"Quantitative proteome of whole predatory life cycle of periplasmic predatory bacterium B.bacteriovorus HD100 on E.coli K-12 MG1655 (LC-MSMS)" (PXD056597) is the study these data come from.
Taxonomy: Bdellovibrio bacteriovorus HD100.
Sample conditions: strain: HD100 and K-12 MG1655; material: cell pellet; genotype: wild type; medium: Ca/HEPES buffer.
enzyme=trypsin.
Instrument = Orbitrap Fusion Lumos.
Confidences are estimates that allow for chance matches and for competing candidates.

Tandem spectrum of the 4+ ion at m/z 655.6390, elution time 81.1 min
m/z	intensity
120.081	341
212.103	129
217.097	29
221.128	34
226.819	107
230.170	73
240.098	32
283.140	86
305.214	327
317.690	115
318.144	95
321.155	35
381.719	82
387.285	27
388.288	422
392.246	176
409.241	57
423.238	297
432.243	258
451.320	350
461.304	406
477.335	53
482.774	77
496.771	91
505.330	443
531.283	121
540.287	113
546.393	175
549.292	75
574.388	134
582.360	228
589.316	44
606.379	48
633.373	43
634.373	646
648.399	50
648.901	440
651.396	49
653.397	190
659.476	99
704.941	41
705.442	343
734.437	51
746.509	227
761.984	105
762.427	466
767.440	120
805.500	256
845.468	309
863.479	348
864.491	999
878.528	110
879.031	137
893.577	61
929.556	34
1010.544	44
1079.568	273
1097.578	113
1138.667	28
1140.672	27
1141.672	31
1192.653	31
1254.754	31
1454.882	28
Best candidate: (+304.21)-SIEQTFSIIK(+304.21)PNAMK(+304.21) - confident
Mods: a TMTpro tag on the N-terminus, a TMTpro tag on K10 and a TMTpro tag on K15 | Molecular formula: C100[13C]21H202N22[15N]6O32S | Precursor error: -0.7 ppm | Matched intensity: 71% | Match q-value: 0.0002 | Protein: Nucleoside diphosphate kinase (ndk, Q6MGU4) | Protein's organism: Bdellovibrio bacteriovorus | Stretches of unproven order: none
Ion assignments: y5 864.491, b3 634.373, b4 762.427, b2 505.330, y6^2 648.901, y1 451.320, b5 863.479, y7^2 705.442, Imm-F 120.081, whole tag 305.214, b5-H2O 845.468, b7-H2O 1079.568, y9^2 805.500, y2 582.360, internal SIIK(+304.21) 746.509, y3 653.397, b1 392.246, internal IK(+304.21) 546.393, y10^2 879.031, internal PN 212.103, y4 767.440, b7 1097.578, b10^2 878.528, y8^2 761.984, internal IIK(+304.21) 659.476, internal PNA 283.140, a2 477.335, a4 734.437, a3 606.379, b6 1010.544, y11^2 929.556, b8-H2O 1192.653